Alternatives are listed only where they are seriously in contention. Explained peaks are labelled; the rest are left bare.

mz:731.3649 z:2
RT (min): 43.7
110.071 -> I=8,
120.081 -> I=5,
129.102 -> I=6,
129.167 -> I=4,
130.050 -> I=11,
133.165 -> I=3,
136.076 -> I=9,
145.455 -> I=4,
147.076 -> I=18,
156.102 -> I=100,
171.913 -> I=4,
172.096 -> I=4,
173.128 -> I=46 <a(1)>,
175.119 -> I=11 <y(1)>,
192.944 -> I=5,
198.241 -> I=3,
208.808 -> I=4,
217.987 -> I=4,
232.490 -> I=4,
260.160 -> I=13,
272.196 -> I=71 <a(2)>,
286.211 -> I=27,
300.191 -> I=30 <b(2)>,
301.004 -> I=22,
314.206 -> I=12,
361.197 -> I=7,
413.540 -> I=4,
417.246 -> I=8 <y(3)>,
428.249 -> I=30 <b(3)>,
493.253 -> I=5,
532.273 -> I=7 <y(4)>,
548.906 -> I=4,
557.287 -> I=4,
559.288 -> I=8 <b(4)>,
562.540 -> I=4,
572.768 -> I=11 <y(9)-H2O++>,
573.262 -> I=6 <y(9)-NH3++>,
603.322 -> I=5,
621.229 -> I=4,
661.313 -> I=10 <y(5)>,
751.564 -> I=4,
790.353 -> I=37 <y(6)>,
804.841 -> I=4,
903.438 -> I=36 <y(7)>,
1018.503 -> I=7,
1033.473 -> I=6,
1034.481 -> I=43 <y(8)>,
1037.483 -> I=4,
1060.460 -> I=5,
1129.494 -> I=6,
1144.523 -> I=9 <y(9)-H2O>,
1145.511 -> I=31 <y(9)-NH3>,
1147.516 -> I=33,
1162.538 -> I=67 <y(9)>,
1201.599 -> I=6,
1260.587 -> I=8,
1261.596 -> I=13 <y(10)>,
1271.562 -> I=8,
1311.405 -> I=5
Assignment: K(lac)VQMIEEDLER, very likely, 90%
Mods: lactylation on K1 | Molecular formula: C61H104N16O23S | Monoisotopic mass: 1460.7181 Da | Precursor mass error: -1.9 ppm | Intensity explained: 54% | Cleavages seen: 9 of 10 | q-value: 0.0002 | Stretches of unproven order: L9-E10

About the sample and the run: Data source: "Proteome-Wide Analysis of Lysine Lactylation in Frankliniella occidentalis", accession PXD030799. The sample is from Frankliniella sp. BIOUG14947-G11. Cleavage enzyme: trypsin. Setup: Q Exactive HF, HCD.